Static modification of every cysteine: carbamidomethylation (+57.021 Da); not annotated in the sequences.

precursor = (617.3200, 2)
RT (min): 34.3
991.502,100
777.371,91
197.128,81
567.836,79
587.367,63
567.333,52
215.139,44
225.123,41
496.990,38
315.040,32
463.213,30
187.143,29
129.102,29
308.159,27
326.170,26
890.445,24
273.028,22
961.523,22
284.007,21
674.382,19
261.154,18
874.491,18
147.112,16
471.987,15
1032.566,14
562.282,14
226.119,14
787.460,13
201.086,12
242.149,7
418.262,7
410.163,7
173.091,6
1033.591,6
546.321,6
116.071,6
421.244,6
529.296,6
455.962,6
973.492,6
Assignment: [Acetyl]-TVTISQVSDNK
Match probability: 99%
Modified residues: acetylation on the N-terminus | Precursor mass error: +0.5 ppm | Intensity explained: 41% | Cleavages seen: 7 of 10 | Source protein: SH3 domain-containing kinase-binding protein 1 (SH3KBP1, Q96B97) | Position in protein: 536-546 | Order taken from the database: T1-V2, S5-Q6, S8-D9
Ion assignments:
y9	991.502
y7	777.371
a2	215.139
b2-H2O	225.123
y4	463.213
y1-H2O	129.102
b3-H2O	326.170
y8	890.445
y2	261.154
y1	147.112
y5	562.282
a1	116.071
b9	973.492

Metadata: Sample from Homo sapiens. The protein sample was treated with trypsin for digestion. Fragmentation by HCD.